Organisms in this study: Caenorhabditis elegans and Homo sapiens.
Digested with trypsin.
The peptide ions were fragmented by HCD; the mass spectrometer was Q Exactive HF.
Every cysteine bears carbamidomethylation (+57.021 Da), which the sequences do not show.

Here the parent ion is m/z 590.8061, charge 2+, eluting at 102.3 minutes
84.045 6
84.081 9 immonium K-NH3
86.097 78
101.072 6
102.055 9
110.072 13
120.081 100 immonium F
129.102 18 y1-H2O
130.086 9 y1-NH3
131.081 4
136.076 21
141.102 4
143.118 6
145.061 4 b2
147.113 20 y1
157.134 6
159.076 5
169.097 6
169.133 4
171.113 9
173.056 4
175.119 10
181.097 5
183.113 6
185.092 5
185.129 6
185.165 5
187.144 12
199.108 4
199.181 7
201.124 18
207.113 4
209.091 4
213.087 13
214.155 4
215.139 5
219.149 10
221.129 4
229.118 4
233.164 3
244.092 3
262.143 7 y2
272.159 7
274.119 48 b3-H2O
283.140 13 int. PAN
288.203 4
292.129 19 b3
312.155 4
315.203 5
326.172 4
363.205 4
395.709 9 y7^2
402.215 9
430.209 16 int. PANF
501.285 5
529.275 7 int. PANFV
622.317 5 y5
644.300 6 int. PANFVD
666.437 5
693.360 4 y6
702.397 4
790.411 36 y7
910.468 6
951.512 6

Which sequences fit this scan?
GSFVPANFVDK
Reliability: 99%